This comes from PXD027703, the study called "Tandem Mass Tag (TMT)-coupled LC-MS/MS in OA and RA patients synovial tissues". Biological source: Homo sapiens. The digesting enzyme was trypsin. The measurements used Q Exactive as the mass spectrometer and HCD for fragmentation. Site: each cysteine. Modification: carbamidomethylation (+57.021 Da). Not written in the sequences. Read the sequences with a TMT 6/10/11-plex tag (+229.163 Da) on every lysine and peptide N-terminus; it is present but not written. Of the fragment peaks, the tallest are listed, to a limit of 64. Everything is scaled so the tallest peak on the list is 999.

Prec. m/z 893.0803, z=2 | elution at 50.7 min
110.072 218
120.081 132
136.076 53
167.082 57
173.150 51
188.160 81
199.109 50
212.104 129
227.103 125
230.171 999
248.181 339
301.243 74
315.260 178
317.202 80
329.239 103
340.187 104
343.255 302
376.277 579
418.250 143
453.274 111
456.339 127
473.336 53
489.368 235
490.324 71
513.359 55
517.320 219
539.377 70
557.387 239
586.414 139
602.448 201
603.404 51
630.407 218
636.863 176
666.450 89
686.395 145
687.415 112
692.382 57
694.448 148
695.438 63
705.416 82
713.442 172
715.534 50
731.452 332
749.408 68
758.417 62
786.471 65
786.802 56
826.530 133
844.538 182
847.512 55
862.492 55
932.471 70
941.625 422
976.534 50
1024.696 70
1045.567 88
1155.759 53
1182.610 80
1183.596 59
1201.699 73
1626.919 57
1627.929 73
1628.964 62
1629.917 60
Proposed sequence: STVLTIPEIIIK, confident
PTMs: only the fixed ones; Elemental formula: C78[13C]8H151N15[15N]2O22; Monoisotopic mass: 1784.1429 Da; Error: +1.8 ppm; Explained intensity: 48%; Cleavages seen: 10 of 11; From protein: Coagulation factor XIII A chain (F13A1, P00488); Residues: 625-636; Organism: Homo sapiens; Residues whose order the peaks leave open: P7-E8
Peak labels:
y1: 376.28
y2: 489.37
y3: 602.45
y4: 715.53
y6: 941.63
y8: 1155.76
b1: 317.20
b2: 418.25
b3: 517.32
b4: 630.41
b5: 731.45
b6: 844.54
b5-18: 713.44
b6-18: 826.53
internal IPE: 340.19
internal IPEI: 453.27
whole tag: 230.17